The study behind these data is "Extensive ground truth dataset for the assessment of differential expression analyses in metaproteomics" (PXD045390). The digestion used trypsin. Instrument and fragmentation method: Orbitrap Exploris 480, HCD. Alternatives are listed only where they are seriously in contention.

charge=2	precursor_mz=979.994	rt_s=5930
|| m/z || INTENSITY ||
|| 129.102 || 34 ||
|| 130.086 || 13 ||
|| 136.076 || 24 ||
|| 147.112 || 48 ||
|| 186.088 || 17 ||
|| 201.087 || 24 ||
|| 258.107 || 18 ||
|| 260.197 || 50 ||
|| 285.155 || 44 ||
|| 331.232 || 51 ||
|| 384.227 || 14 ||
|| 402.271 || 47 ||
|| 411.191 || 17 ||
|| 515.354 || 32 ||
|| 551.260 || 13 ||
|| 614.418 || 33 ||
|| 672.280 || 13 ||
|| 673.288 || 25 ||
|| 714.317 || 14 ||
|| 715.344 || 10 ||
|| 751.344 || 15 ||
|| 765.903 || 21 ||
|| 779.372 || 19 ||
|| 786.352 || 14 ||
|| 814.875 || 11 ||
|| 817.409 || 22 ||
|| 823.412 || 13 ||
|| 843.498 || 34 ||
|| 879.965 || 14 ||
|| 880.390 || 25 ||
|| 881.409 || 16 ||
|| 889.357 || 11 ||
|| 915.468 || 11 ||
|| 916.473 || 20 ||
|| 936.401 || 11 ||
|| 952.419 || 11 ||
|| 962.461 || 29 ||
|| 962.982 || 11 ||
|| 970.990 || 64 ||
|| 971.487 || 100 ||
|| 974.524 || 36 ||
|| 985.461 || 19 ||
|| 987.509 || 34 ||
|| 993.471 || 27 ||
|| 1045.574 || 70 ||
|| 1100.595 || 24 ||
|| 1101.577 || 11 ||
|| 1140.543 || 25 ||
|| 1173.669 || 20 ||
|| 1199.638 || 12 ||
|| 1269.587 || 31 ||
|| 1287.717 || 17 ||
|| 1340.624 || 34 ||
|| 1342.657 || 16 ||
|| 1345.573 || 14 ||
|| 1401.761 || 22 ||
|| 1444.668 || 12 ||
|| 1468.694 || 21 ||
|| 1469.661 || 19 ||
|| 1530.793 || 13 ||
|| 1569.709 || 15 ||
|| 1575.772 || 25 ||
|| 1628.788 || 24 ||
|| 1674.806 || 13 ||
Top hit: EALDENNKAMNDVLAALK
Chance of being right: 99%
Lower-ranked matches: none found
Formula: C82H139N23O30S | Calculated monoisotopic mass: 1957.9779 Da | Matched intensity: 59% | Bond coverage: 16 of 17 | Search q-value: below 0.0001 | Precursor neutral mass: 1957.973 Da
Fragment assignments: 129.102 = y1-18, 130.086 = y1-17, 147.112 = y1, 201.087 = b2, 260.197 = y2, 331.232 = y3, 402.271 = y4, 411.191 = b4-18, 515.354 = y5, 614.418 = y6, 672.280 = b6, 673.288 = b12^2+, 714.317 = b13-17^2+, 765.903 = y14^2+, 779.372 = b14^2+, 814.875 = b15^2+, 823.412 = y15^2+, 843.498 = y8, 879.965 = y16^2+, 915.468 = y17^2+, 970.990 = p-18^2+, 971.487 = p-17^2+, 974.524 = y9, 985.461 = b9, 1045.574 = y10, 1173.669 = y11, 1287.717 = y12, 1345.573 = b12, 1401.761 = y13, 1530.793 = y14, 1628.788 = b15